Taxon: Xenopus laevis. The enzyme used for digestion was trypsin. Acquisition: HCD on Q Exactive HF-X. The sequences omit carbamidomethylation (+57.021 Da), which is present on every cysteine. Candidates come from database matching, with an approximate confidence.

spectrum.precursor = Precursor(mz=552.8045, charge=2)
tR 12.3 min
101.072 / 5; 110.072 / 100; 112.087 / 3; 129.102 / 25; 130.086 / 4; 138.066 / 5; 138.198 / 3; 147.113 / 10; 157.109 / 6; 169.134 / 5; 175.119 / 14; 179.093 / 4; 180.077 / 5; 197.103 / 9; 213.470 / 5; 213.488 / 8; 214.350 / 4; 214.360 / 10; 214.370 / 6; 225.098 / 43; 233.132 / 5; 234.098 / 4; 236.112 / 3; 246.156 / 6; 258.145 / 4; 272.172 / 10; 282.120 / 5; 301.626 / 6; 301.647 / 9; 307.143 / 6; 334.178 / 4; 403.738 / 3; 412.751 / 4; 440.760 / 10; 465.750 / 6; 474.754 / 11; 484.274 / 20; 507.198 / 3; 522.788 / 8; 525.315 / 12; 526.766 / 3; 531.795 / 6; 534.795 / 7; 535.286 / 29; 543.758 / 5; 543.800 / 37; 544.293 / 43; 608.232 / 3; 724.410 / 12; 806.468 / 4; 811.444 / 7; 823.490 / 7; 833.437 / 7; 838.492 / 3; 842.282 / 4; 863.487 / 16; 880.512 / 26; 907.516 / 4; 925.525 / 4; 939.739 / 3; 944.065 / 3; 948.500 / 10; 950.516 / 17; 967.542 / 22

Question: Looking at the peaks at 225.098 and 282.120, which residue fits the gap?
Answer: The gap equals 57.022 and corresponds to glycine (G), which has a residue mass of 57.021.

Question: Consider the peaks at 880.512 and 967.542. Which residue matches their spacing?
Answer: Here the gap is 87.030, a match for serine (S) with its residue mass of 87.032.

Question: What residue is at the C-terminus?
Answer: Arginine [R].

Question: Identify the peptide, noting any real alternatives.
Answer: HSGPNALRPR 98%

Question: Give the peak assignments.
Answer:
Imm-H 110.072
Imm-R-NH3 112.087
y1-H2O 157.109
y1 175.119
a2 197.103
b2 225.098
y2 272.172
b3 282.120
y7-NH3(2+) 403.738
y8(2+) 440.760
b9(2+) 465.750
y9(2+) 484.274
prec-H2O(2+) 543.800
prec-NH3(2+) 544.293
y7-NH3 806.468
y7 823.490
b8 833.437
y8-NH3 863.487
y8 880.512
y9-NH3 950.516
y9 967.542

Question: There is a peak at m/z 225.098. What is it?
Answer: The signal at m/z 225.098 corresponds to b2, namely the first 2 residues (HS), charge 1+.

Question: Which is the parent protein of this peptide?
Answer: Alpha-2-HS-glycoprotein L homeolog precursor (MGC116429, Q4KLF4), residues 319 to 328 (shared; other genes: 2).

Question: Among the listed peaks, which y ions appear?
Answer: y1, y2, y7, y8 and y9.

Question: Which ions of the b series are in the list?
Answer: b2, b3, b8 and b9.